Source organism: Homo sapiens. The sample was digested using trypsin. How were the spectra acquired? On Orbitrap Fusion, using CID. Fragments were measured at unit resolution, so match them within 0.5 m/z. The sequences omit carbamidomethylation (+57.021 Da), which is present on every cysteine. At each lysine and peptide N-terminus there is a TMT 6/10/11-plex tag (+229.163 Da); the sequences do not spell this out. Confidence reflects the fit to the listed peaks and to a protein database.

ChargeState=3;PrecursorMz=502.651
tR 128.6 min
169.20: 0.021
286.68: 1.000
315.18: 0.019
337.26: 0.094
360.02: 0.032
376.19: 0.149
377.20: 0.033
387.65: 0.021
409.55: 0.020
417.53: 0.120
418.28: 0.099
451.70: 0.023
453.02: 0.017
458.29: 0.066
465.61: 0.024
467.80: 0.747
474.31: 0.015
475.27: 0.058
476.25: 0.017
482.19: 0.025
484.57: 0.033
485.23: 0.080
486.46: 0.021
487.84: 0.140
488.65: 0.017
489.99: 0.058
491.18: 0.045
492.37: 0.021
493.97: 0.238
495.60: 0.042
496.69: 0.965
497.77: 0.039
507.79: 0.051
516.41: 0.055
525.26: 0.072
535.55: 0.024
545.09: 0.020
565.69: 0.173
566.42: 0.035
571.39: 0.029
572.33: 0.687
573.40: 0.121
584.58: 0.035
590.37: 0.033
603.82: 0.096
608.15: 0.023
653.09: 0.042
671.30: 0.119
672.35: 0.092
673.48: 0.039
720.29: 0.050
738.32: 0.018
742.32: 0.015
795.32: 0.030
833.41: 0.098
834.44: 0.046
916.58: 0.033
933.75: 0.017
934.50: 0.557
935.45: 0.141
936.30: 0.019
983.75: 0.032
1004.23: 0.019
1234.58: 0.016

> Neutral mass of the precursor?
Using (m/z − 1.00728) × 3, the mass is 1504.931 Da.

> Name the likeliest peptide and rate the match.
#1 VYLDLTPVK, almost certain

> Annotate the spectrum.
  376.19 y1
  475.27 y2
  572.33 y3
  286.68 y3 2+
  337.26 y4 2+
  451.70 y6 2+
  720.29 b4
  833.41 b5
  417.53 b5 2+
  934.50 b6
  467.80 b6 2+
  516.41 b7 2+
  565.69 b8 2+
  458.29 y2-NH3
  496.69 precursor-H2O 3+
  377.20 y1 isotope
  476.25 y2 isotope
  573.40 y3 isotope
  834.44 b5 isotope
  935.45 b6 isotope

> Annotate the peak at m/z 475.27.
m/z 475.27 is due to y2, that is, the last 2 residues (VK), charge 1+.